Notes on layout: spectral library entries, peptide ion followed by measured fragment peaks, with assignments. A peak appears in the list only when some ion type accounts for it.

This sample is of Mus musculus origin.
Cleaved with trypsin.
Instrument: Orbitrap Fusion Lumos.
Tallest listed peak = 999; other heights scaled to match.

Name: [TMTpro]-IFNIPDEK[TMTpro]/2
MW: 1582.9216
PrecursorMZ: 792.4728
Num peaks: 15
102.056 59 imm E
120.082 62 imm F
262.120 55 internal FN
305.216 406 whole tag
375.204 52 internal FNI
390.305 348 a1
418.301 584 b1
451.322 192 y1
537.371 66 a2
565.371 228 b2
580.365 285 y2
651.414 131 a3
679.412 999 b3
695.385 43 y3
905.542 58 y5
Certainty: 98%

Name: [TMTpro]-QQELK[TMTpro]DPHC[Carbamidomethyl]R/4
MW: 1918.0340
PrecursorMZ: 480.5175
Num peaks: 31
101.071 160 imm Q
102.055 168 imm E
110.072 206 imm H
112.088 36 imm R-NH3
175.120 157 y1
207.125 60 internal PH-CO
235.120 182 internal PH
236.609 358 y3²⁺
285.136 449 y4²⁺
305.215 375 whole tag
318.124 77 y2-NH3
335.151 305 y2
405.282 72 a1
433.274 463 b1
455.184 71 y3-NH3
472.211 493 y3
533.341 49 a2
544.307 50 b2-NH3
548.337 160 internal K[TMTpro]D
552.238 130 y4-NH3
561.332 237 b2
569.264 999 y4
615.347 39 y7²⁺
661.421 119 internal LK[TMTpro]D
662.389 59 a3
673.350 61 b3-NH3
675.904 90 b6²⁺
684.294 55 y5
690.381 199 b3
786.439 23 b4-NH3
790.463 47 internal ELK[TMTpro]D
Certainty: 99%

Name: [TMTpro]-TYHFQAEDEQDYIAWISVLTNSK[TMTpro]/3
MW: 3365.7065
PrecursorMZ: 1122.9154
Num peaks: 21
110.072 127 imm H
120.082 99 imm F
136.077 86 imm Y
305.215 143 whole tag
353.696 112 b3²⁺
451.322 177 y1
491.265 166 b5²⁺
526.781 142 b6²⁺
538.350 274 y2
648.812 229 b8²⁺
652.392 129 y3
706.388 289 b3
713.347 340 b9²⁺
753.449 292 y4
777.366 148 b10²⁺
826.370 132 b11-NH3²⁺
834.877 999 b11²⁺
853.453 153 b4
866.530 140 y5
916.408 195 b12²⁺
981.509 170 b5
Certainty: 99%

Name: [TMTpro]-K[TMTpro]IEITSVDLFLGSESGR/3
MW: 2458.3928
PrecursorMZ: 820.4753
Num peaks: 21
120.081 382 imm F
158.094 125 y1-NH3
175.119 234 y1
305.215 232 whole tag
319.175 303 y3
369.267 138 b1²⁺
490.330 381 b3²⁺
546.870 184 b4²⁺
592.273 341 y6
597.400 120 b5²⁺
631.901 126 b6-H2O²⁺
705.356 195 y7
747.956 581 b8²⁺
804.501 258 b9²⁺
852.426 286 y8
965.508 999 y9
1080.534 267 y10
1367.691 251 y13
1480.764 134 y14
1609.811 164 y15
1722.913 156 y16
Certainty: 99%